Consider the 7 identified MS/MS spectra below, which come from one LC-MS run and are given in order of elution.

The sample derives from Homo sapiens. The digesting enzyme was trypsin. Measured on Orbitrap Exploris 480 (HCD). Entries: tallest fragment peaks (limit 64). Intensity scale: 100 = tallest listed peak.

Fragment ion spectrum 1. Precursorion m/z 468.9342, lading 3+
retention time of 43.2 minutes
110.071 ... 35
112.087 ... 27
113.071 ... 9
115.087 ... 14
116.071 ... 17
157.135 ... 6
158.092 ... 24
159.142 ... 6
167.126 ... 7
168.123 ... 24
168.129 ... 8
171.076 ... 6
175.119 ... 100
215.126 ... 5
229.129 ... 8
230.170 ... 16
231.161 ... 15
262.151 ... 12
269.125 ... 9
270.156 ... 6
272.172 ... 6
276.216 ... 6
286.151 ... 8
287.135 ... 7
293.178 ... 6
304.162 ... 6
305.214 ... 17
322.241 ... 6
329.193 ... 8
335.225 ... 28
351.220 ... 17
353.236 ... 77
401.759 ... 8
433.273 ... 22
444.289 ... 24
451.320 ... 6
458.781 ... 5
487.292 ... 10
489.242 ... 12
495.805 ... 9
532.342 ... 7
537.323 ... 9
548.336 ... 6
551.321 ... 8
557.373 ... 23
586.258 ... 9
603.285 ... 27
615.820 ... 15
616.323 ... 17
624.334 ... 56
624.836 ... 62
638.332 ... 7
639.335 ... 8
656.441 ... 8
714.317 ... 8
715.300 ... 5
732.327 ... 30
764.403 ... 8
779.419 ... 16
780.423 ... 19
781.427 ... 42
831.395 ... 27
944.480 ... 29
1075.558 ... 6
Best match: (tmtpro)-RIVENGQER (99%)
Annotation: 175.119 -> y1; 732.327 -> y6; 944.480 -> y8; 112.087 -> imm. R-NH3; 603.285 -> y5; 831.395 -> y7; 158.092 -> y1-NH3; 557.373 -> b2-NH3; 305.214 -> whole tag; 231.161 -> b1++; 489.242 -> y4; 487.292 -> b6++; 586.258 -> y5-NH3; 656.441 -> b3-NH3; 286.151 -> y2-H2O; 401.759 -> b4++; 551.321 -> b7++; 714.317 -> y6-H2O; 287.135 -> y2-NH3; 304.162 -> y2; 458.781 -> b5++; 715.300 -> y6-NH3

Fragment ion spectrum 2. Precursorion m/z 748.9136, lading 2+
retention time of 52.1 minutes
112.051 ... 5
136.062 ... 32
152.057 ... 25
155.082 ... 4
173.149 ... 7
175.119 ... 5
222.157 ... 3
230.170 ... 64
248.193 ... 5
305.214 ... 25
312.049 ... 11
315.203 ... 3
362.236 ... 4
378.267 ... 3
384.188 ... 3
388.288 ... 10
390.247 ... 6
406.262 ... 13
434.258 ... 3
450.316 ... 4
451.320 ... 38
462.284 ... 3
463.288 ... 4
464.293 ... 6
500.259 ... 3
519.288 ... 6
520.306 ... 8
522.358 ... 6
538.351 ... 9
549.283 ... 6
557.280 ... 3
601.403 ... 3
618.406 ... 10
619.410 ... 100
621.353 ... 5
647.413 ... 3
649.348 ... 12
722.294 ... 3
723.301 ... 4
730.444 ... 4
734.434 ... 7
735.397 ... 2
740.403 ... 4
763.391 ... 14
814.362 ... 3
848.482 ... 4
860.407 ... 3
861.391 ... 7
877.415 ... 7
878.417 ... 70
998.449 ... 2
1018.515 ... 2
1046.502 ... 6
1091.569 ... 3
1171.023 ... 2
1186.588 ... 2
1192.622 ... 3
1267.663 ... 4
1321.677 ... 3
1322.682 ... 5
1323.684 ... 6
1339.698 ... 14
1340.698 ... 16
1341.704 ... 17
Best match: (tmtpro)-TNENDPAK(tmtpro) (99%)
Annotation: 619.410 -> y3; 878.417 -> b5; 451.320 -> y1; 305.214 -> whole tag; 763.391 -> b4; 406.262 -> b1; 649.348 -> b3; 520.306 -> b2; 861.391 -> b5-NH3; 734.434 -> y4; 522.358 -> y2; 1046.502 -> b7; 621.353 -> a3; 848.482 -> y5; 740.403 -> parent-NH3++; 860.407 -> b5-H2O; 378.267 -> a1; 601.403 -> y3-H2O; 1091.569 -> y7; 1018.515 -> a7; 735.397 -> a4

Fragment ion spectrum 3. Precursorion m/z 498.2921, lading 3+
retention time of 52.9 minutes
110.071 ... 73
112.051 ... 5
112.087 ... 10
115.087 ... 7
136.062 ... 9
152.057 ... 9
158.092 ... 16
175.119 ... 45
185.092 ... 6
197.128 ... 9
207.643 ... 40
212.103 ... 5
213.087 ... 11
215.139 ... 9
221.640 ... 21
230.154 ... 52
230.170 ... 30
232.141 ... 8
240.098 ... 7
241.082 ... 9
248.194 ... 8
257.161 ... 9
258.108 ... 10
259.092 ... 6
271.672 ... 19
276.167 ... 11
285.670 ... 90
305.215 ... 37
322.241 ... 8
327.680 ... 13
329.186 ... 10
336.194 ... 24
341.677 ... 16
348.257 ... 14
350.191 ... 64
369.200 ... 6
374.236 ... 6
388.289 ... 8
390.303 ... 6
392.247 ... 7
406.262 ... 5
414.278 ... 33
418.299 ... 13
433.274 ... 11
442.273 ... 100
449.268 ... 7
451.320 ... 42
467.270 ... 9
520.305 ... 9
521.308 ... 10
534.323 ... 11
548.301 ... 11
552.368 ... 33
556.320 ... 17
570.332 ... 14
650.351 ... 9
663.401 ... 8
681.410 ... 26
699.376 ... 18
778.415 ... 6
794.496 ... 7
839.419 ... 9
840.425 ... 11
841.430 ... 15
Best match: (tmtpro)-HQEIETK(tmtpro) (99%)
Annotation: 442.273 -> b1; 285.670 -> b2++; 110.071 -> imm. H; 350.191 -> b3++; 451.320 -> y1; 305.215 -> whole tag; 552.368 -> y2; 414.278 -> a1; 681.410 -> y3; 221.640 -> b1++; 699.376 -> b3; 341.677 -> b3-NH3++; 570.332 -> b2; 258.108 -> QE internal; 663.401 -> y3-H2O; 794.496 -> y4; 240.098 -> QE-H2O internal

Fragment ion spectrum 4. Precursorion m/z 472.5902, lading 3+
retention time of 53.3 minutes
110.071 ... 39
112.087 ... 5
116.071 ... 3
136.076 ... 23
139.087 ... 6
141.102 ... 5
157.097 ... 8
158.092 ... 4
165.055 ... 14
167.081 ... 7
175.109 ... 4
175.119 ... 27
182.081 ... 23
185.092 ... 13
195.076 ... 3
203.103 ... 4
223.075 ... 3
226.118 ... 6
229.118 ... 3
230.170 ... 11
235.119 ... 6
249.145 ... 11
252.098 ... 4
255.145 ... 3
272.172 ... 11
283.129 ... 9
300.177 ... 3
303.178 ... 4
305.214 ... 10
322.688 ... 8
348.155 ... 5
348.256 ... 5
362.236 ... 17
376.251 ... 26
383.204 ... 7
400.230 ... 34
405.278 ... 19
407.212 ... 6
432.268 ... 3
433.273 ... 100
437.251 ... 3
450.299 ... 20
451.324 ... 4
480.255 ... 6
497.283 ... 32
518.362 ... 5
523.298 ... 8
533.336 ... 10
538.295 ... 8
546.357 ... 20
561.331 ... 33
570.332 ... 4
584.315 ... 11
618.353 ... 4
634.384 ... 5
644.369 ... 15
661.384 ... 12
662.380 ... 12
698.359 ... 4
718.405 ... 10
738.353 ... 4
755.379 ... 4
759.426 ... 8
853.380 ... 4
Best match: (tmtpro)-GALDGNSPPQR (99%)
Annotation: 433.273 -> b2; 400.230 -> y3; 497.283 -> y4; 175.119 -> y1; 546.357 -> b3; 405.278 -> a2; 362.236 -> b1; 185.092 -> SP internal; 661.384 -> b4; 584.315 -> y5; 249.145 -> y4++; 305.214 -> whole tag; 718.405 -> b5; 157.097 -> SP-CO internal; 167.081 -> SP-H2O internal; 383.204 -> y3-NH3; 226.118 -> PQ internal; 480.255 -> y4-NH3; 112.087 -> imm. R-NH3; 518.362 -> a3; 755.379 -> y7; 158.092 -> y1-NH3; 853.380 -> y8-NH3; 738.353 -> y7-NH3; 698.359 -> y6; 303.178 -> y2; 229.118 -> LD internal

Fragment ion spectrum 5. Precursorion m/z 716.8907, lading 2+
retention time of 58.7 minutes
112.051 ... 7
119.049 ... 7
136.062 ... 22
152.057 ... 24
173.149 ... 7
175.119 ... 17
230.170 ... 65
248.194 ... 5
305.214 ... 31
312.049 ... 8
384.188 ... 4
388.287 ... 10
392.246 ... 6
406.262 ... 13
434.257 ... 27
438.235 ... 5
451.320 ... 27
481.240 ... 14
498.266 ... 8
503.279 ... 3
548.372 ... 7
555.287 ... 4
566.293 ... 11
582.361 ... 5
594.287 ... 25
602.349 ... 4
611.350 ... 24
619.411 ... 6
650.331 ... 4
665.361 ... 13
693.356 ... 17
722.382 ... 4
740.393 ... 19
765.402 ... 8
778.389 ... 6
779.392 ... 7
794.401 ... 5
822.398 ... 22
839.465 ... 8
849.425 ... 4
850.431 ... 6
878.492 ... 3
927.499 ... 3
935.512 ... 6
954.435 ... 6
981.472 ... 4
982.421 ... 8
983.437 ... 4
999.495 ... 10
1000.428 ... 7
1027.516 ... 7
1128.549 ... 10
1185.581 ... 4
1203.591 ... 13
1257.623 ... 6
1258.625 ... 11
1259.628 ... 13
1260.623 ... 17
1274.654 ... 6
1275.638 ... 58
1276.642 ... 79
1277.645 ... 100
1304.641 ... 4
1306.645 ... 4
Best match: (tmtpro)-TGSSGALGPPER (90%)
Annotation: 305.214 -> whole tag; 175.119 -> y1; 481.240 -> y4-NH3; 406.262 -> b1; 498.266 -> y4; 765.402 -> b6; 1027.516 -> y11; 935.512 -> b8; 555.287 -> y5; 722.382 -> y7-NH3; 384.188 -> y3-NH3; 878.492 -> b7

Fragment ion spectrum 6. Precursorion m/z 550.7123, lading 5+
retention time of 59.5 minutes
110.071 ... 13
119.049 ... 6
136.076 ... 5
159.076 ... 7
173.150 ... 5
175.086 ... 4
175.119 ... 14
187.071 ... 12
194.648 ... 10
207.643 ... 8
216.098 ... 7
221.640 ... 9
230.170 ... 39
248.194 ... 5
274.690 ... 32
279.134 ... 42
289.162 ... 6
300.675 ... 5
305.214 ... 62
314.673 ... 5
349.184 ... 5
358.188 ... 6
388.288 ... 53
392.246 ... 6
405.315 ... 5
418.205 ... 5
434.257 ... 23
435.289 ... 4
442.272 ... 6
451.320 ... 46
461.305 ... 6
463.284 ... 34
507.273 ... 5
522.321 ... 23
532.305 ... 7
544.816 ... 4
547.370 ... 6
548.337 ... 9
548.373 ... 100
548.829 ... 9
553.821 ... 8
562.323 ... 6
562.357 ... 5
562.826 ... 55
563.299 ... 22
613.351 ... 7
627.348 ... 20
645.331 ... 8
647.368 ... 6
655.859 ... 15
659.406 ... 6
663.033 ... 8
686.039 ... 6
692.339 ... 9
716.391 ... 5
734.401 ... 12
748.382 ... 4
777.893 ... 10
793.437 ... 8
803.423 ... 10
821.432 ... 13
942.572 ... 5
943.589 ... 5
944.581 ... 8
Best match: (tmtpro)-EEEK(tmtpro)EGEDK(tmtpro)SQPK(tmtpro) (99%)
Annotation: 548.373 -> y2; 305.214 -> whole tag; 562.826 -> b4++; 451.320 -> y1; 274.690 -> y2++; 434.257 -> b1; 563.299 -> b2; 627.348 -> b5++; 655.859 -> b6++; 734.401 -> GEDK(tmtpro) internal; 777.893 -> b8++; 692.339 -> b3; 553.821 -> b4-H2O++; 663.033 -> b9+++; 659.406 -> y3-NH3

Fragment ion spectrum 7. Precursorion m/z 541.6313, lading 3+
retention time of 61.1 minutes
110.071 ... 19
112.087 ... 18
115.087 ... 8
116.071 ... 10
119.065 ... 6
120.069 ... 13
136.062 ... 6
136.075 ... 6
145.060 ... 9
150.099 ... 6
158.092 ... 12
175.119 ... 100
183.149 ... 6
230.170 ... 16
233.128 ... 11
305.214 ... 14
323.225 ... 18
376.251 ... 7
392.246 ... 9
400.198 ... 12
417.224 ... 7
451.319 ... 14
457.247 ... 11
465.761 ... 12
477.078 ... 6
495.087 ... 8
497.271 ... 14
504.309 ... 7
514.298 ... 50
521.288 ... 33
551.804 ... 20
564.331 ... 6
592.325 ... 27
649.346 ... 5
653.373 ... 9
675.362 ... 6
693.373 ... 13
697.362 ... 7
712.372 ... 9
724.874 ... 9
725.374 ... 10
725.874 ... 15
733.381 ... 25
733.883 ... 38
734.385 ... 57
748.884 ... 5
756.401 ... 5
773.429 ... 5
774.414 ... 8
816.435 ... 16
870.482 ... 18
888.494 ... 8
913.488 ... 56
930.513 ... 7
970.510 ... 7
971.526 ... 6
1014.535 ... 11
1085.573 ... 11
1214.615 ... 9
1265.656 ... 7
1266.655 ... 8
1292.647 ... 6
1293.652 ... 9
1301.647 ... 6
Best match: (tmtpro)-SEATPYRPLER (99%)
Annotation: 175.119 -> y1; 913.488 -> y7-NH3; 514.298 -> y4; 521.288 -> b2; 592.325 -> b3; 551.804 -> y9++; 112.087 -> imm. R-NH3; 816.435 -> y6-NH3; 305.214 -> whole tag; 497.271 -> y4-NH3; 693.373 -> b4; 465.761 -> y7++; 158.092 -> y1-NH3; 1085.573 -> y9-NH3; 1014.535 -> y8-NH3; 457.247 -> y7-NH3++; 653.373 -> y5-NH3; 392.246 -> b1; 1214.615 -> y10-NH3; 930.513 -> y7; 417.224 -> PYR internal; 675.362 -> b4-H2O; 136.075 -> imm. Y; 564.331 -> a3; 756.401 -> PYRPLE internal